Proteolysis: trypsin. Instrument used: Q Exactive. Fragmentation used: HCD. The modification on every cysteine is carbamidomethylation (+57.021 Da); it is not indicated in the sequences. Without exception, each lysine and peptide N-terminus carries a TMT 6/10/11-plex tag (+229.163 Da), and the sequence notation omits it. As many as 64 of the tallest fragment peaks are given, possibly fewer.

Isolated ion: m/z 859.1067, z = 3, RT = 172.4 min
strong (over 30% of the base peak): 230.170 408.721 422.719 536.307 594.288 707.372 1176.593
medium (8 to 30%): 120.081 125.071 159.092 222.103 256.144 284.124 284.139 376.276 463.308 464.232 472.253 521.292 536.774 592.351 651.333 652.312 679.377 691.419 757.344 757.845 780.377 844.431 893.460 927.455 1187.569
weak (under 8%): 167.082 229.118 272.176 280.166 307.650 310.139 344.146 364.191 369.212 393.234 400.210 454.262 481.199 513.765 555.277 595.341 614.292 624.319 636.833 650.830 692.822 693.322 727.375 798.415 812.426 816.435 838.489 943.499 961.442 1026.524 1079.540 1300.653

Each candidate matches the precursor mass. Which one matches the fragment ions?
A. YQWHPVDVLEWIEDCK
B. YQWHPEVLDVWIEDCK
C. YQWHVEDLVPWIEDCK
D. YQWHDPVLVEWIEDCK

C = YQWHVEDLVPWIEDCK. For the b and y ions, the match counts are 11 for A, 11 for B, 19 for C and 11 for D.

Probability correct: 0.99
Fragment annotation: {"y1": 376.28, "y2": 536.31, "y3": 651.33, "y4": 780.38, "y5": 893.46, "y6": 1079.54, "y7": 1176.59, "b1": 393.23, "b2": 521.29, "b3": 707.37, "b4": 844.43, "b4 2+": 422.72, "b5": 943.50, "b5 2+": 472.25, "b6 2+": 536.77, "b7": 1187.57, "b7 2+": 594.29, "b8": 1300.65, "b8 2+": 650.83, "a3": 679.38, "a4": 816.44, "int(VE)": 229.12, "int(PW-CO)": 256.14, "int(PW)": 284.14, "int(VED)": 344.15, "imm. W": 159.09, "intact tag": 230.17}